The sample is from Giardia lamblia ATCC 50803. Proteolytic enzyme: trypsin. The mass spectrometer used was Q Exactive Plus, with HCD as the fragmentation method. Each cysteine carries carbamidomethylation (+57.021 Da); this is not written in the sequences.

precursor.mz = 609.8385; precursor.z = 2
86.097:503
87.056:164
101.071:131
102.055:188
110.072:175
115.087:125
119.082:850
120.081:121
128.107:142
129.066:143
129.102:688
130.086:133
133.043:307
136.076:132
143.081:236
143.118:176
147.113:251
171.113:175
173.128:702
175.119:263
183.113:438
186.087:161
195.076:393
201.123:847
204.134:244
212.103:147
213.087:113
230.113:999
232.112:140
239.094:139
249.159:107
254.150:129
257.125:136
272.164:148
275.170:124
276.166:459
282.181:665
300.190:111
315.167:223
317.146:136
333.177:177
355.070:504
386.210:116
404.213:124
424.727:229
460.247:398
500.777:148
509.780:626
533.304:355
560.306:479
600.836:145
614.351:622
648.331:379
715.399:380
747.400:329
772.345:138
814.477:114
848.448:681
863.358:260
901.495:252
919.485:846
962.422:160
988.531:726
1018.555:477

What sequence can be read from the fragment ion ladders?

Precursor (2+) at m/z 609.8385: neutral mass 1217.662 Da.

From the C-terminus, the y series, with water plus one proton (19.018) as its origin:
y1 175.119: +156.101 = R
y2 276.166: +101.047 = T
y4 533.304: +257.138 = possibly E + K, or R + T
y5 648.331: +115.027 = D
y6 747.400: +99.069 = V
y7 848.448: +101.048 = T
y8 919.485: +71.037 = A
y9 1018.555: +99.070 = V
MH+ - last y ion: 200.11 = possibly L/I + S, or T + V

Beginning at a proton (1.007), read the b ions from the N-terminus:
b2 201.123: +200.116 = possibly L/I + S, or T + V
b3 300.190: +99.067 = V

These steps get as far as <gap 200.116>VATVD<gap 257.138>TR, leaving the gaps open.

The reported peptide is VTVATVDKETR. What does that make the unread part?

- VT: calculated 200.116, observed 200.116
- KE: calculated 257.138, observed 257.138
Calculated mass 1217.662 Da; observed 1217.662 Da.

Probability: 99%
Ions assigned: y1 (175.119); y2 (276.166); y4 (533.304); y5 (648.331); y6 (747.400); y7 (848.448); y7++ (424.727); y8 (919.485); y8++ (460.247); y9 (1018.555); y9++ (509.780); y10++ (560.306); b2 (201.123); b3 (300.190); y9-H2O++ (500.777); b2-H2O (183.113); b3-H2O (282.181); a2 (173.128); precursor-H2O++ (600.836); internal VA-CO (143.118); internal VA (171.113); imm. E (102.055)